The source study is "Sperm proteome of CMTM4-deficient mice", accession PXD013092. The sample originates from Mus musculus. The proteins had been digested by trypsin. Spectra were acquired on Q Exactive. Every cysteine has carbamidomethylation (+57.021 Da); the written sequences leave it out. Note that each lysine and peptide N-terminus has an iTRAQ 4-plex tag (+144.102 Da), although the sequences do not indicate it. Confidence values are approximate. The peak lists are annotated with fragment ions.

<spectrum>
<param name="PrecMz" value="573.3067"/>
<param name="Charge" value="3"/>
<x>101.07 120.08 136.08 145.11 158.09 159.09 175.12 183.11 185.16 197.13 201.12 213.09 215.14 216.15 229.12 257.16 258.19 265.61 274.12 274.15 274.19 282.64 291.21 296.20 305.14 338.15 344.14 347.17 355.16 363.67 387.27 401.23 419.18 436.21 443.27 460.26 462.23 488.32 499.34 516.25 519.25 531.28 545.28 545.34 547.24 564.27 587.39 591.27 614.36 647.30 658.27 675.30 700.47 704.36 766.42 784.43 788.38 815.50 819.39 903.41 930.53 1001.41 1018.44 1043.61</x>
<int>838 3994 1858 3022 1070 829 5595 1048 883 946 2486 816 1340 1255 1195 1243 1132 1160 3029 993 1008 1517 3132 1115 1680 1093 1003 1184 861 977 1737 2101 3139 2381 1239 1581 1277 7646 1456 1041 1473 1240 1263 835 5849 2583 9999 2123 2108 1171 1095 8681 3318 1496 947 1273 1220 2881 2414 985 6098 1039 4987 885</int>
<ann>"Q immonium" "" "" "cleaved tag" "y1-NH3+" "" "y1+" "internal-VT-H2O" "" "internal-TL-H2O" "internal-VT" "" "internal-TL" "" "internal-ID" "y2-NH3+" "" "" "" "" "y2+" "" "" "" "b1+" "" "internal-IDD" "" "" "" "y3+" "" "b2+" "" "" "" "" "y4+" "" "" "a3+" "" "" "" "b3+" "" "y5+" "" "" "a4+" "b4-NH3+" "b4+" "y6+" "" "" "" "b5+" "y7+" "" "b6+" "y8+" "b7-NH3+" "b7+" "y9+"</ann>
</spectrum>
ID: CNQQIDDIVTLVR - confident
Precursor mass error: +1.9 ppm; Cleavages seen: 12 of 12; Protein match: Dynein axonemal heavy chain 7 (Dnah7c, A0A087WR13); Measured neutral mass: 1716.898 Da